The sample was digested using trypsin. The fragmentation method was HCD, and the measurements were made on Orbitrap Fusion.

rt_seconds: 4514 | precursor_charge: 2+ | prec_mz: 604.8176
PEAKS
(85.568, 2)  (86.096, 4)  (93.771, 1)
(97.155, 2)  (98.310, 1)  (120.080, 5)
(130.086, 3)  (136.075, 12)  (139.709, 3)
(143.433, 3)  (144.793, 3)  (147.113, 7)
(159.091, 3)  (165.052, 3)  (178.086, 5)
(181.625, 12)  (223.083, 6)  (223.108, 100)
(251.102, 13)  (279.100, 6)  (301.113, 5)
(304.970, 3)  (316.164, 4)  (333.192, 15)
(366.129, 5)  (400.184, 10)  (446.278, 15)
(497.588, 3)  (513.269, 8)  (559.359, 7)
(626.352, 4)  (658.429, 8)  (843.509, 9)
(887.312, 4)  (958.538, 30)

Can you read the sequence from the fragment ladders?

Precursor m/z 604.8176 at 2+ works out to 1207.621 Da neutral mass.

In the y series, reading runs from the C-terminus and begins at water plus a proton (19.018):
y1 147.113: +128.095 = K
y2 333.192: +186.079 = W
y3 446.278: +113.086 = L/I
y4 559.359: +113.081 = L/I
y5 658.429: +99.070 = V
y7 843.509: +185.080 = a gap consistent with A + N, or G + Q
y8 958.538: +115.029 = D
Remaining mass between the last y ion and MH+: 250.09 = a gap consistent with C + F, or S + Y

b series, N-terminal residue first, counted from a proton (1.007):
b2 251.102: +250.095 = a gap consistent with C + F, or S + Y
b3 366.129: +115.027 = D

What the steps support is [gap 250.095]D[gap 185.080]VLLWK; they leave the rest open. Leu and Ile weigh the same, so both are written L.

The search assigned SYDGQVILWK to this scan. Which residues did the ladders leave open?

- SY: calculated 250.095, observed 250.095
- GQ: calculated 185.080, observed 185.080
Calculated mass 1207.624 Da; observed 1207.621 Da.

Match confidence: near certain, 99%
Fragment ions: 86.10 L/I immonium, 130.09 y1-NH3, 136.08 Y immonium, 147.11 y1, 159.09 W immonium, 223.11 a2, 251.10 b2, 279.10 int(YD), 301.11 int(DGQ), 316.16 y2-NH3, 333.19 y2, 366.13 b3, 400.18 int(DGQV), 446.28 y3, 559.36 y4, 658.43 y5, 843.51 y7, 958.54 y8